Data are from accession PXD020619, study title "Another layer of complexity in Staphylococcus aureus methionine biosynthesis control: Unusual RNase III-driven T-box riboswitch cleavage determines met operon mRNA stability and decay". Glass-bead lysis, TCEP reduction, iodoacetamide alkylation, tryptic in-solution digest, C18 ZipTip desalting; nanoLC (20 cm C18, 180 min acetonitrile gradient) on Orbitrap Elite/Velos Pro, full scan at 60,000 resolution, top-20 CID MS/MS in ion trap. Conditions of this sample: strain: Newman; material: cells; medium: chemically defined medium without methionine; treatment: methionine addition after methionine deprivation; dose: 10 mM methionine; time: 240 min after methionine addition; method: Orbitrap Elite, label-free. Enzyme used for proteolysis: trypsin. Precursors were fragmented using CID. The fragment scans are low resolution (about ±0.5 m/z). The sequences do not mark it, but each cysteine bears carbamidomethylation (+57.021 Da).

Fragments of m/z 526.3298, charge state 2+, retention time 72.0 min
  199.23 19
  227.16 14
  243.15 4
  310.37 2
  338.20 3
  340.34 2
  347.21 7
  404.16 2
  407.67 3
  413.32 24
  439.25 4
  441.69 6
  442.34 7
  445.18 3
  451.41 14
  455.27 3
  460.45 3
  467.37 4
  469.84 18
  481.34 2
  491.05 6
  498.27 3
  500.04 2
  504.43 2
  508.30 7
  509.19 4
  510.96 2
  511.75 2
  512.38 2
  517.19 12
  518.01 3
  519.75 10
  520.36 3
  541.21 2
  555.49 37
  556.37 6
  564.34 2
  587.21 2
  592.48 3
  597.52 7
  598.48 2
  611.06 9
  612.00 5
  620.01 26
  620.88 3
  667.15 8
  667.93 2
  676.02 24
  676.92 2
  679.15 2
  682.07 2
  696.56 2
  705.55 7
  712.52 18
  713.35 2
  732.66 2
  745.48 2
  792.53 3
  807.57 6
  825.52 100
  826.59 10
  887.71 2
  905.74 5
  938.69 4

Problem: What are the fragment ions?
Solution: y3 = 347.21 | y4 = 460.45 | y5 = 597.52 | y6 = 712.52 | y7 = 825.52 | y7(2+) = 413.32 | y8 = 938.69 | y8(2+) = 469.84 | b2 = 227.16 | b3 = 340.34 | b4 = 455.27 | b5 = 592.48 | b6 = 705.55 | b7 = 792.53 | b8 = 905.74 | y2-17 = 243.15 | y4-18 = 442.34 | y7-18 = 807.57 | a2 = 199.23 | parent-18(2+) = 517.19 | y5 iso1 = 598.48 | y6 iso1 = 713.35 | y7 iso1 = 826.59

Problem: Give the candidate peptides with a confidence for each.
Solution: IILDHISLK
Probability: 99%
Other candidates: none

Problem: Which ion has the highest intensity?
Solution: m/z: 825.52 | Ion: y7 | Description: the last 7 residues (LDHISLK), charge 1+

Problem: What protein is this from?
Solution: ABC transporter, ATP-binding protein (NWMN_2353, A0A0H3KAB0), residues 16 to 24.